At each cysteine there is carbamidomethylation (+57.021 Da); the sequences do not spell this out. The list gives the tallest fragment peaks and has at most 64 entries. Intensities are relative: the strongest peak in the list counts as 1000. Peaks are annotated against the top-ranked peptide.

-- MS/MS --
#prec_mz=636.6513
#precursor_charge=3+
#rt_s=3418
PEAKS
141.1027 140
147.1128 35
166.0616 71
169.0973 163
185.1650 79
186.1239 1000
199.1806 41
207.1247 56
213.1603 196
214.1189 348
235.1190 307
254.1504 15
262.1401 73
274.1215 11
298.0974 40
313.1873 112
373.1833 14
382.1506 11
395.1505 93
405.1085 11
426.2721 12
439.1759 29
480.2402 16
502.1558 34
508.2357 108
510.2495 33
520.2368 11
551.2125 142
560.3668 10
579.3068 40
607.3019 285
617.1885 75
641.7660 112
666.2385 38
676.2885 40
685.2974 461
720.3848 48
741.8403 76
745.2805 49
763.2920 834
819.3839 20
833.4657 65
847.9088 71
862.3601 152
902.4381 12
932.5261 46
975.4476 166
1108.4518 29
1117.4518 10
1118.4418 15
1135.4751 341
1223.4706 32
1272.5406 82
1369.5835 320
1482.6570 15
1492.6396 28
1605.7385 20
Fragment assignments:
mz,ion
147.1128,y1 +K
262.1401,y2 +D
551.2125,y4 +CE
666.2385,y5 +D
763.2920,y6 +P
382.1506,y6 2+
862.3601,y7 +V
975.4476,y8 +L
1135.4751,y9 +C
1272.5406,y10 +H
1369.5835,y11 +P
685.2974,y11 2+
1482.6570,y12 +I
741.8403,y12 2+
847.9088,y14 2+ +VL
214.1189,b2 +NV
313.1873,b3 +V
426.2721,b4 +L
745.2805,y6-H2O
1118.4418,y9-NH3
676.2885,y11-H2O 2+
186.1239,a2
185.1650,int VL-CO
207.1247,int PH-CO
213.1603,int VL
235.1190,int PH
274.1215,int CL
298.0974,int HC
395.1505,int PHC
405.1085,int DCE
508.2357,int IPHC
510.2495,int HCLV
607.3019,int PHCLV
617.1885,int PDCED
Possible identities: {"NVVLIPHCLVPDCEDK": "almost certain, 99%"}
Mods: only the fixed ones; Chemical formula: C82H134N22O26S2; Calculated mass: 1906.9281 Da; Cleavages seen: 13 of 15; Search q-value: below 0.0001; Taxon: Sordaria macrospora; Order taken from the database: N1-V2, C13-E14

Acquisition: Sample from Sordaria macrospora. Proteolysis: trypsin.